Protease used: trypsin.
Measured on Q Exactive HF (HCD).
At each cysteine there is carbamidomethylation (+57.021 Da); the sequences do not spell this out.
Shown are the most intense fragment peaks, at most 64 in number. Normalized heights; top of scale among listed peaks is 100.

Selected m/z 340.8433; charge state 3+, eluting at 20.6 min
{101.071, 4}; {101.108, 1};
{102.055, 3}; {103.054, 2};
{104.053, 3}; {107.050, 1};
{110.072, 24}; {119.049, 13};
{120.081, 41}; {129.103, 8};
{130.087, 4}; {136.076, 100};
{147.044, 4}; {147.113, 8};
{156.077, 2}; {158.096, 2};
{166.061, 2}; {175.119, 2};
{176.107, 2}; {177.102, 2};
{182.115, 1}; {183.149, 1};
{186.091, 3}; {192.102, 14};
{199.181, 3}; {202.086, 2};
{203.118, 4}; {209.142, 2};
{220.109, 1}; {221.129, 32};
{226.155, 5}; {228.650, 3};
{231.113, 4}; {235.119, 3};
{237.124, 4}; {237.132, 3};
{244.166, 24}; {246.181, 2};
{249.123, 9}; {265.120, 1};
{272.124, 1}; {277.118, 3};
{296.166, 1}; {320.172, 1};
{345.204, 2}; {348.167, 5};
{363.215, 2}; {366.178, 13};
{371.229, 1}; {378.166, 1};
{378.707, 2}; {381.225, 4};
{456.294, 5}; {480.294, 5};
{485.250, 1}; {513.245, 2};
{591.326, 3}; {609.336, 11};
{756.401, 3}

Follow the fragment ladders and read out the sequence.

The neutral mass of the precursor (m/z 340.8433, 3+) is 1019.508 Da.

y ladder (C-terminus first), start = water + proton (19.018):
y1 147.113: +128.095 = K
y2 244.166: +97.053 = P
y3 381.225: +137.059 = H
y4 480.294: +99.069 = V
y5 609.336: +129.042 = E
y6 756.401: +147.065 = F
Subtract the last y ion from the whole peptide (MH+): 264.11 = a mass that would fit T + Y

The steps fix (264.11 Da)FEVHPK, where a mass stands for residues that they leave open.

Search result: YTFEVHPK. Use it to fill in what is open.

- YT: calculated 264.111, observed 264.11
Peptide mass: 1019.508 Da (calculated).

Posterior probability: 99%
Peak assignments: [(136.076, "imm. Y"), (120.081, "imm. F"), (221.129, "internal-TF-CO"), (110.072, "imm. H"), (244.166, "y2+"), (366.178, "internal-EVH"), (609.336, "y5+"), (249.123, "internal-TF"), (129.103, "y1-H2O+"), (147.113, "y1+"), (480.294, "y4+"), (348.167, "internal-EVH-H2O"), (226.155, "y2-H2O+"), (231.113, "internal-TF-H2O"), (381.225, "y3+"), (237.124, "a2+"), (130.087, "y1-NH3+"), (756.401, "y6+"), (235.119, "internal-HP"), (277.118, "internal-FE"), (102.055, "imm. E"), (591.326, "y5-H2O+"), (363.215, "y3-H2O+"), (513.245, "internal-FEVH"), (378.707, "y6++"), (101.108, "imm. K"), (265.120, "b2+"), (378.166, "internal-TFE"), (296.166, "y5-H2O++")]